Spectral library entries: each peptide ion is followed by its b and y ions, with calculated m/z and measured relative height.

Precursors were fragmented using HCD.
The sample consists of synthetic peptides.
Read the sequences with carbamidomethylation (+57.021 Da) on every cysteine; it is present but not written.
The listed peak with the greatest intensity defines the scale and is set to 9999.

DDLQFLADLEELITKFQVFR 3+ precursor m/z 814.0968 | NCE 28
mz 175.119 intens 358 y1+
mz 231.061 intens 1842 b2+
mz 322.187 intens 359 y2+
mz 344.145 intens 3083 b3+
mz 412.742 intens 40 y6++
mz 421.256 intens 251 y3+
mz 463.266 intens 112 y7++
mz 472.204 intens 1783 b4+
mz 519.808 intens 101 y8++
mz 549.314 intens 469 y4+
mz 576.350 intens 150 y9++
mz 619.272 intens 1544 b5+
mz 640.872 intens 373 y10++
mz 696.383 intens 1304 y5+
mz 705.393 intens 517 y11++
mz 732.356 intens 448 b6+
mz 761.935 intens 1046 y12++
mz 803.393 intens 138 b7+
mz 819.448 intens 2484 y13++
mz 824.478 intens 687 y6+
mz 854.967 intens 7280 y14++
mz 911.509 intens 6777 y15++
mz 925.525 intens 1831 y7+
mz 985.043 intens 9999 y16++
mz 1038.609 intens 1027 y8+
mz 1049.073 intens 2746 y17++
mz 1105.615 intens 335 y18++
mz 1151.693 intens 497 y9+
mz 1280.736 intens 443 y10+
mz 1409.779 intens 296 y11+

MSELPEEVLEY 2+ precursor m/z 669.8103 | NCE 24
mz 182.081 intens 9999 y1+
mz 219.080 intens 653 b2+
mz 311.124 intens 2905 y2+
mz 348.122 intens 2839 b3+
mz 424.208 intens 2033 y3+
mz 461.206 intens 3708 b4+
mz 523.276 intens 1122 y4+
mz 652.319 intens 1297 y5+
mz 687.302 intens 740 b6+
mz 816.344 intens 2917 b7+
mz 878.414 intens 6039 y7+
mz 915.413 intens 8227 b8+
mz 1028.497 intens 4348 b9+
mz 1157.539 intens 4157 b10+

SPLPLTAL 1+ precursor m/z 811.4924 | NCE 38
mz 132.102 intens 828 y1+
mz 185.092 intens 9999 b2+
mz 203.139 intens 2396 y2+
mz 298.176 intens 6777 b3+
mz 304.187 intens 3308 y3+
mz 395.229 intens 4526 b4+
mz 417.271 intens 673 y4+
mz 508.313 intens 748 b5+
mz 514.324 intens 5175 y5+
mz 609.361 intens 245 b6+
mz 627.408 intens 159 y6+
mz 680.398 intens 223 b7+

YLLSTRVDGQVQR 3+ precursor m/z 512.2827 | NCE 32
mz 175.119 intens 362 y1+
mz 277.155 intens 944 b2+
mz 303.178 intens 75 y2+
mz 390.239 intens 26 b3+
mz 402.246 intens 94 y3+
mz 479.265 intens 68 y8++
mz 503.272 intens 24 b9++
mz 529.789 intens 306 y9++
mz 573.305 intens 2597 y10++
mz 587.326 intens 673 y5+
mz 629.847 intens 9999 y11++
mz 686.389 intens 2003 y12++
mz 702.353 intens 199 y6+
mz 801.421 intens 176 y7+
mz 957.522 intens 44 y8+

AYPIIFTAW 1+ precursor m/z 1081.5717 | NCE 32
mz 205.097 intens 2369 y1+
mz 235.108 intens 3464 b2+
mz 276.134 intens 2326 y2+
mz 332.160 intens 9999 b3+
mz 377.182 intens 536 y3+
mz 445.245 intens 5297 b4+
mz 524.250 intens 514 y4+
mz 558.329 intens 2189 b5+
mz 637.334 intens 199 y5+
mz 705.397 intens 774 b6+
mz 806.445 intens 302 b7+
mz 847.471 intens 298 y7+